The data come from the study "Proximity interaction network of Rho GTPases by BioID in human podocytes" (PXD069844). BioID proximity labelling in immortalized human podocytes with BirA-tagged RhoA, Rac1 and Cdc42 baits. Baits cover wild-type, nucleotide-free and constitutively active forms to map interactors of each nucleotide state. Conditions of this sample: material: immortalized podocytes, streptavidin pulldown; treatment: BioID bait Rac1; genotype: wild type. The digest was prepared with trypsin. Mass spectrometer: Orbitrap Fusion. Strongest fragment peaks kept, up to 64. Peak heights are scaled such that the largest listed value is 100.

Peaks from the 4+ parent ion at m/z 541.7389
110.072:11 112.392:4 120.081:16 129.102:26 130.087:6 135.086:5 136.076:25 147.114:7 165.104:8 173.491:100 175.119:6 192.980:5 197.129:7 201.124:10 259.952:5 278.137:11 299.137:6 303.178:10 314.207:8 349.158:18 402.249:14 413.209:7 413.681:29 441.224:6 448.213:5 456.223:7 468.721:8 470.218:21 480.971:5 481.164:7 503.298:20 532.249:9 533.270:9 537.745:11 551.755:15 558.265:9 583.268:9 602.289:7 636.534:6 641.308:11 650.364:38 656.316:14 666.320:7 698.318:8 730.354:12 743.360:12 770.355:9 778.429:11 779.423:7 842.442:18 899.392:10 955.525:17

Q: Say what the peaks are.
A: y1 +R = 175.119 | y3 +HE = 441.224 | y5 +AE = 641.308 | y6 +E = 770.355 | y7 +E = 899.392 | b5 = 583.268 | b6²⁺ +N = 349.158 | b7²⁺ +E = 413.681 | b8²⁺ +L = 470.218 | b9²⁺ +Y = 551.755 | imm H = 110.072 | imm Y = 136.076

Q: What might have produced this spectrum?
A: RDSSHNELYYEEAEHER
Est. probability: 0.99